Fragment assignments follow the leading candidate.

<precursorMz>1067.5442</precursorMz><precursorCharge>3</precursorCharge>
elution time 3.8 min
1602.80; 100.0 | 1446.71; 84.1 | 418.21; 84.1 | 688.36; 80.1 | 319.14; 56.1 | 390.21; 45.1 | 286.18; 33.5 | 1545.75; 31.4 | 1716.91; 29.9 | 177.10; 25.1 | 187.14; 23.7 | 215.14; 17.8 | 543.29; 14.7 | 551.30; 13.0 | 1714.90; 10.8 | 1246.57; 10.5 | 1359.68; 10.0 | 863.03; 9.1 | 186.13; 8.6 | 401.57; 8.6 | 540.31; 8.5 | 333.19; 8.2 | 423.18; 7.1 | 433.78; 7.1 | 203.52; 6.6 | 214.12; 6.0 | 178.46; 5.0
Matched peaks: no assignments
Ranked matches: no peptide assigned
Several fragments fit a peptide of similar m/z: GFNVIGVSIDSEQVHFAWK, 2+, precursor 1067.04. Ions: 319.14 b3 | 333.19 y2 | 418.21 b4 | 551.30 y4 | 1446.71 y12 | 1602.80 y14

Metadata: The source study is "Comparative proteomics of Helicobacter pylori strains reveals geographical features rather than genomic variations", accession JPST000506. Conditions of this sample: organism: Helicobacter pylori. Peptides were generated by digestion with trypsin.